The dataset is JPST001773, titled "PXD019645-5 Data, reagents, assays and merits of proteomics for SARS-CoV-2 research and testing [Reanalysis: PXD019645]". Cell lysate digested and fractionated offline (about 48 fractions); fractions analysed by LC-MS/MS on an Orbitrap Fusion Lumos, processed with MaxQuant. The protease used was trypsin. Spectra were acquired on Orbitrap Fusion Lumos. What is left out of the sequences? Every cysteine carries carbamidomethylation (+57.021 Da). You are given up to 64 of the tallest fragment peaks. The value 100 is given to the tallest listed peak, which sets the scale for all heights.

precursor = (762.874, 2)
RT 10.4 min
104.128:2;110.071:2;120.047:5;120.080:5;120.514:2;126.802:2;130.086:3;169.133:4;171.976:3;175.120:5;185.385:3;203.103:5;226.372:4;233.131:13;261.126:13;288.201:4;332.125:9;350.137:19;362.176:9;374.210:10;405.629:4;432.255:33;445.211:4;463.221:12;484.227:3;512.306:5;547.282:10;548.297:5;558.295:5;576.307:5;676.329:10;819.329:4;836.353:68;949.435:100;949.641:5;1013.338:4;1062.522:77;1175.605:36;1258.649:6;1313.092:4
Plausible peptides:
1) TTM(ox)ILLCEDGSLR	99%
Molecular formula: C62H109N17O23S2
Share of listed intensity explained: 89%
Backbone bonds with an ion: 10 of 12
Order not shown by the fragments: G10-S11
Explained peaks:
y1	175.120
y2	288.201
y4	432.255
y5	547.282
y6	676.329
y7	836.353
y8	949.435
y9	1062.522
y10	1175.605
b2	203.103
b3	350.137
b4	463.221
b5	576.307
y7-NH3	819.329
y11-CH4SO	1258.649
b3-H2O	332.125
b4-H2O	445.211
b5-CH4SO	512.306
b5-H2O	558.295
int. M(ox)I-CO	233.131
int. M(ox)I	261.126
int. TM(ox)I	362.176
int. M(ox)IL	374.210